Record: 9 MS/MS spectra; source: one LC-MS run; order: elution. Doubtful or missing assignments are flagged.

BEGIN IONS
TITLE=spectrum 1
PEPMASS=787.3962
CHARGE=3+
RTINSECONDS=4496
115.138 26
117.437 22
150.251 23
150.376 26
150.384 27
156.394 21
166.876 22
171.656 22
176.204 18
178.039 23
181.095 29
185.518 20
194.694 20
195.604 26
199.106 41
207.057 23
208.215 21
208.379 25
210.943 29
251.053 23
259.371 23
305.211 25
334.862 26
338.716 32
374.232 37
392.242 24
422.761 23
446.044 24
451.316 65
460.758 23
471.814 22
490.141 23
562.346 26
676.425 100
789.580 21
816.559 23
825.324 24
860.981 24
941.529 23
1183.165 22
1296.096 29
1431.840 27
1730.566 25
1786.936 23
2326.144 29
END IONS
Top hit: (tmtpro)-SPGST(ph)PTTPTSSQAPQK(tmtpro)
Reliability: 55%
Alternatives: (tmtpro)-SPGS(ph)TPTTPTSSQAPQK(tmtpro) (15%); (tmtpro)-SPGSTPTT(ph)PTSSQAPQK(tmtpro) (10%)
These differ only in where the modification sits.
Peak identities (best match):
305.21	cleaved tag
338.72	y_3²⁺
374.23	y_4²⁺
392.24	b_1
451.32	y_1
562.35	y_2-NH3
676.43	y_3

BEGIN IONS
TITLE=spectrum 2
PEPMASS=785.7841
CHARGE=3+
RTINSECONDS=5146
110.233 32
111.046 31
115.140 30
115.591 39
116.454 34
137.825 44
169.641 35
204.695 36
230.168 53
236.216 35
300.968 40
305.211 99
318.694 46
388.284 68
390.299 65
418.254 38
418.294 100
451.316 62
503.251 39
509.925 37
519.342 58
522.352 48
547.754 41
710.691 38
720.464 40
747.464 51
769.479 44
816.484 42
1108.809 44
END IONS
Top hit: (tmtpro)-ITPPAAK(tmtpro)PGS(ph)PQAK(tmtpro)
Reliability: 90%
Alternatives: nothing close
PTMs: a TMTpro tag on the N-terminus, a TMTpro tag on K7, phosphorylation on S10 and a TMTpro tag on K14 | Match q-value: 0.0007 | Organism: Homo sapiens
Peak identities:
305.21	cleaved tag
390.30	a_1
418.29	b_1
451.32	y_1
519.34	b_2
522.35	y_2
747.46	y_4
769.48	internal-PPAAK(tmtpro)
816.48	y_5-H3PO4

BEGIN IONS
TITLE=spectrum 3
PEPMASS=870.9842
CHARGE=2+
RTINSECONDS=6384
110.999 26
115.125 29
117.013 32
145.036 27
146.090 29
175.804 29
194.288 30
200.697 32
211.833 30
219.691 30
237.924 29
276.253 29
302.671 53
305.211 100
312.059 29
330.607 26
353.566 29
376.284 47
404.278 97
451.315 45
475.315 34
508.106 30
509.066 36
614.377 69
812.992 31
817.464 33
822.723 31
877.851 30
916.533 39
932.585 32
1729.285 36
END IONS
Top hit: (tmtpro)-VATTAS(ph)VIYK(tmtpro)
Reliability: 45%
Alternatives: (tmtpro)-VATT(ph)ASVIYK(tmtpro) (25%); (tmtpro)-VAT(ph)TASVIYK(tmtpro) (25%)
These differ only in where the modification sits.
Organism: Homo sapiens
Peak identities (best match):
376.28	a_1
404.28	b_1
451.32	y_1
475.32	b_2
614.38	y_2
817.46	b_6-H3PO4
916.53	b_7-H3PO4

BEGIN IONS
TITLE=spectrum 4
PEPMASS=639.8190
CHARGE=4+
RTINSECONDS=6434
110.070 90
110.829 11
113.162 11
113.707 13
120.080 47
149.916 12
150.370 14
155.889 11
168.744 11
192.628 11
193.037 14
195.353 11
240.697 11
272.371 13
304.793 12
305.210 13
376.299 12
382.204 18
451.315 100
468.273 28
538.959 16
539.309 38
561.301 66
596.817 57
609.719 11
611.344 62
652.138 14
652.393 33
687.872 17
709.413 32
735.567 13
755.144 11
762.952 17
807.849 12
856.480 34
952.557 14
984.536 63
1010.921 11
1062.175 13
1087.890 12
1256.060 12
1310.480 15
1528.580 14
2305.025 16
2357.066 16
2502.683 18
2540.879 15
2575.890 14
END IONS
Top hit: (tmtpro)-YALGFQHALS(ph)PSTSTC(cam)K(tmtpro)
Reliability: 90%
Alternatives: nothing close
PTMs: a TMTpro tag on the N-terminus, phosphorylation on S10, carbamidomethylation on C16 and a TMTpro tag on K17 | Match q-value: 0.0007 | Organism: Homo sapiens
Peak identities:
110.07	imm(H)
120.08	imm(F)
305.21	cleaved tag
451.32	y_1
468.27	b_1
539.31	b_2
561.30	b_7²⁺
596.82	b_8²⁺
611.34	y_2
652.39	b_3
687.87	b_10-H3PO4²⁺
709.41	b_4
856.48	b_5
984.54	b_6

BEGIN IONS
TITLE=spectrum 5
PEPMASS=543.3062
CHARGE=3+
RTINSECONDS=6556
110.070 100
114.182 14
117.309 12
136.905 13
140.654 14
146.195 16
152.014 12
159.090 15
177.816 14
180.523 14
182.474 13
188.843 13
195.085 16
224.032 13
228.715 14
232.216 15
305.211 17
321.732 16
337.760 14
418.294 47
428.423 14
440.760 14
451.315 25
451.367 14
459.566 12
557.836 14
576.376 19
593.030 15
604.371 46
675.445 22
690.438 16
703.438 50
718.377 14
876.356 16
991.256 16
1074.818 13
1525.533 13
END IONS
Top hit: (tmtpro)-LWVHGLS(ph)K(tmtpro)
Reliability: 99%
Alternatives: nothing close
PTMs: a TMTpro tag on the N-terminus, phosphorylation on S7 and a TMTpro tag on K8 | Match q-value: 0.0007
Peak identities:
110.07	imm(H)
159.09	imm(W)
418.29	b_1
451.32	y_1
576.38	a_2
604.37	b_2
675.45	a_3
690.44	y_4-H3PO4
703.44	b_3

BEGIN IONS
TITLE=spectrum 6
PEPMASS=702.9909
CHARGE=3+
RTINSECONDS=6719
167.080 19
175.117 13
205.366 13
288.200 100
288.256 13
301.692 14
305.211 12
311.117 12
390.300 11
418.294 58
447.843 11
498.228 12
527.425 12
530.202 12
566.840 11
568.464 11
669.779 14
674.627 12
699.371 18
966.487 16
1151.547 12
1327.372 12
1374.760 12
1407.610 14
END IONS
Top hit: (tmtpro)-LPSGSGAAS(ph)PTGS(ph)AVDIR
Reliability: 40%
Alternatives: (tmtpro)-LPSGS(ph)GAASPTGS(ph)AVDIR (20%); (tmtpro)-LPS(ph)GSGAASPTGS(ph)AVDIR (15%)
These differ only in where the modification sits.
Peak identities (best match):
175.12	y_1
288.20	y_2
390.30	a_1
418.29	b_1
498.23	y_9²⁺
699.37	y_7-H3PO4
1407.61	y_15-H3PO4

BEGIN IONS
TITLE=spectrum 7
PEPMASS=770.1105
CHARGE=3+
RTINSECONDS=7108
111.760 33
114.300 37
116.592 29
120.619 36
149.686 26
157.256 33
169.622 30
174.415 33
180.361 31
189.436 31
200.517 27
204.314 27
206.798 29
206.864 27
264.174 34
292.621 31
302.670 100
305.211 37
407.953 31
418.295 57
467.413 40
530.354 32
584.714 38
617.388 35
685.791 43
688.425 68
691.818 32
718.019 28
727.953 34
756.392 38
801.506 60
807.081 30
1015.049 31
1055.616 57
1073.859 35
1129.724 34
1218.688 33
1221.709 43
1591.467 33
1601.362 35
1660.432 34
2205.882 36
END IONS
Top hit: (tmtpro)-IQAAIIQIPK(tmtpro)PAS(ph)NR
Reliability: 90%
Alternatives: nothing close
PTMs: a TMTpro tag on the N-terminus, a TMTpro tag on K10 and phosphorylation on S13 | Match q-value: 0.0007 | Organism: Homo sapiens
Peak identities:
418.30	b_1
617.39	b_3
688.43	b_4
801.51	b_5
1055.62	y_7-H3PO4

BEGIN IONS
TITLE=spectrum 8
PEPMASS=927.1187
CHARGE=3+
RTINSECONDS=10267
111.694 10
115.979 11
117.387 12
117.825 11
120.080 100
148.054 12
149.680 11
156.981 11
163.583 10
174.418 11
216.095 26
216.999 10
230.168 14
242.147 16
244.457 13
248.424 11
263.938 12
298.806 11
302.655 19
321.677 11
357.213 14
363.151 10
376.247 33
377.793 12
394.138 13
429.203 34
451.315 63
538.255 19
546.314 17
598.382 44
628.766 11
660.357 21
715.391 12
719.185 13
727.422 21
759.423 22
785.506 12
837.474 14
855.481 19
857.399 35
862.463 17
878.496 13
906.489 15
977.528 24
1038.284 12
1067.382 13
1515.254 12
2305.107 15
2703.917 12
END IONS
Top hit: (tmtpro)-ATS(ph)NVFAMFDQSQIQEFK(tmtpro)
Reliability: 75%
Alternatives: (tmtpro)-AT(ph)SNVFAMFDQSQIQEFK(tmtpro) (20%)
These differ only in where the modification sits.
Peak identities (best match):
120.08	imm(F)
216.10	internal-QS
242.15	internal-QI
376.25	b_1
394.14	internal-MFD
451.32	y_1
546.31	b_3-H3PO4
598.38	y_2
660.36	b_4-H3PO4
727.42	y_3
759.42	b_5-H3PO4
837.47	y_4-H2O
855.48	y_4
857.40	b_5
906.49	b_6-H3PO4
977.53	b_7-H3PO4

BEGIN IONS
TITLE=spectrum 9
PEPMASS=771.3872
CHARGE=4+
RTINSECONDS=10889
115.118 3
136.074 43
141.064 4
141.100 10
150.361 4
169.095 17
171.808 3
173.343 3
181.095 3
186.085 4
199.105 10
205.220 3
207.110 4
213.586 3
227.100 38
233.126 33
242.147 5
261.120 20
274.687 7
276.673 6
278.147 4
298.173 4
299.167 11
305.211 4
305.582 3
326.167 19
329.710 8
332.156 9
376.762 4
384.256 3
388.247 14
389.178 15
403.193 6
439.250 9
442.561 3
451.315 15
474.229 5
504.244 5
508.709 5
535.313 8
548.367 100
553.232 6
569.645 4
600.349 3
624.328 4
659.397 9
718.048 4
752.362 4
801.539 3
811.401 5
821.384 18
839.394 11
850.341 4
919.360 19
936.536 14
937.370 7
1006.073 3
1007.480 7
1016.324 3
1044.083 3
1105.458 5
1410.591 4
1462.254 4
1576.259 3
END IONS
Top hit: (tmtpro)-T(ph)FC(cam)GSPAYAAPEVLQGIPYQPK(tmtpro)
Reliability: 90%
Alternatives: nothing close
PTMs: a TMTpro tag on the N-terminus, phosphorylation on T1, carbamidomethylation on C3 and a TMTpro tag on K22 | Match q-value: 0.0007 | Organism: Homo sapiens
Peak identities:
136.07	imm(Y)
141.10	internal-PA-CO
169.10	internal-PA
186.09	internal-QG
199.11	internal-PE-CO
227.10	internal-PE
233.13	internal-PY-CO
242.15	internal-LQ
261.12	internal-PY
274.69	y_2²⁺
299.17	internal-LQG
305.21	cleaved tag
326.17	internal-PEV
332.16	internal-PAY
389.18	internal-PYQ
403.19	internal-PAYA
439.25	internal-PEVL
451.32	y_1
474.23	internal-PAYAA
535.31	b_2-H3PO4
548.37	y_2
624.33	internal-PEVLQG
659.40	y_3-NH3
752.36	b_4-H3PO4
839.39	b_5-H3PO4
850.34	b_4
919.36	b_5-H2O
936.54	y_5
937.37	b_5
1007.48	b_7-H3PO4
1105.46	b_7
1410.59	b_10

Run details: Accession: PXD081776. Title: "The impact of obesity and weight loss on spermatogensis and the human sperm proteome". Species sampled: Homo sapiens. Sonication, trypsin digestion (S-trap), TMTpro labelling with global internal standard, Fe(III)-NTA phosphopeptide enrichment, high-pH fractionation, nanoLC (180 min gradient) on Q Exactive HF-X. The protein sample was treated with trypsin for digestion. Fragmentation: HCD.